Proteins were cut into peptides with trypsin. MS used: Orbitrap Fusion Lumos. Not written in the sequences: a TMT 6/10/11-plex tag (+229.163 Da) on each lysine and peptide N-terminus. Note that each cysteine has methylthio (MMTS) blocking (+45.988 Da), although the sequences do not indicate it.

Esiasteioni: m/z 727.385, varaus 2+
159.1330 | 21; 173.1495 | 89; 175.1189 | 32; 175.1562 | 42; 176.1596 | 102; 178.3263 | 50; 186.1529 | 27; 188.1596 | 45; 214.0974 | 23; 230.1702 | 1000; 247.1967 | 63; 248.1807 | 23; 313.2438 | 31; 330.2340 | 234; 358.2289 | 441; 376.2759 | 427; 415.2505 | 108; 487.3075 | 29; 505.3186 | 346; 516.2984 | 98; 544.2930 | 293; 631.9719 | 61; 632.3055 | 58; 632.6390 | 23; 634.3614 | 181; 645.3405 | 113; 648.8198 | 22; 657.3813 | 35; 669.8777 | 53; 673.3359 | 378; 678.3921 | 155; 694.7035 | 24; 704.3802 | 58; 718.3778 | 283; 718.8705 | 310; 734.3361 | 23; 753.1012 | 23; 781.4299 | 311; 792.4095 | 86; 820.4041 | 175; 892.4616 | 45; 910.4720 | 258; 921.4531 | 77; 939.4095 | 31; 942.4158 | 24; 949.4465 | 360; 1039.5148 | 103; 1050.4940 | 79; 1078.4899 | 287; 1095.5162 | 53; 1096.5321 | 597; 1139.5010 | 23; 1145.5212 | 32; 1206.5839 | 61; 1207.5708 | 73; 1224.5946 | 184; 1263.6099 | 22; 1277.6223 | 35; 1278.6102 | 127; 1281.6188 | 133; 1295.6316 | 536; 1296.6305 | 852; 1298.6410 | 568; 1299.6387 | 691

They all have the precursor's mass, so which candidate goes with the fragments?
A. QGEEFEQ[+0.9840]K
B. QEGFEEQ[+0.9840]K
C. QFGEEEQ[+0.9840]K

Candidate A, QGEEFEQ[+0.9840]K. In terms of matched b and y ions, the counts are 14 for A, 10 for B and 9 for C.

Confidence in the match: 99%
Fragment ions:
376.28  y1
505.32  y2
634.36  y3
781.43  y4
910.47  y5
1039.51  y6
1096.53  y7
358.23  b1
415.25  b2
544.29  b3
673.34  b4
820.40  b5
949.45  b6
1078.49  b7
487.31  y2-H2O
892.46  y5-H2O
330.23  a1
516.30  a3
645.34  a4
792.41  a5
921.45  a6
1050.49  a7
718.38  precursor-H2O++
718.87  precursor-NH3++
230.17  whole tag